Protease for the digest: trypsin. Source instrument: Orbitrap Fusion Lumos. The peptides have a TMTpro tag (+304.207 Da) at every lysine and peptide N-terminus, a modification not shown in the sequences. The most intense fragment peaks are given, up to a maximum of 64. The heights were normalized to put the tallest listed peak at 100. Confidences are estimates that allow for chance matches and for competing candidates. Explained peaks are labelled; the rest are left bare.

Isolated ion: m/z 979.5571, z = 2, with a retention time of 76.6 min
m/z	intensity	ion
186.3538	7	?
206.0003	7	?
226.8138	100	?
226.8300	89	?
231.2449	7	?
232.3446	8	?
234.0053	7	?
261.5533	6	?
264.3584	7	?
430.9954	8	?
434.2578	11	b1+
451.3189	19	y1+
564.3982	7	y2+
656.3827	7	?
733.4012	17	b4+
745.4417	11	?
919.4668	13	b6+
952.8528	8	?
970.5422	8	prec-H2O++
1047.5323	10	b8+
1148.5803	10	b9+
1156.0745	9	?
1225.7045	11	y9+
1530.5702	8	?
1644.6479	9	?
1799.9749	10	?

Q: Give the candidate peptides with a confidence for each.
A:
1. EIADADGATFVLK [99%]

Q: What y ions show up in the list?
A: y1, y2 and y9.

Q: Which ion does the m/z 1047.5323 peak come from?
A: Ion b8+ is the peak at m/z 1047.5323: the first 8 residues (EIADADGA), charge 1+.

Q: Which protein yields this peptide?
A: histidine kinase (Bd2843, Q6MJD6), residues 41 to 53.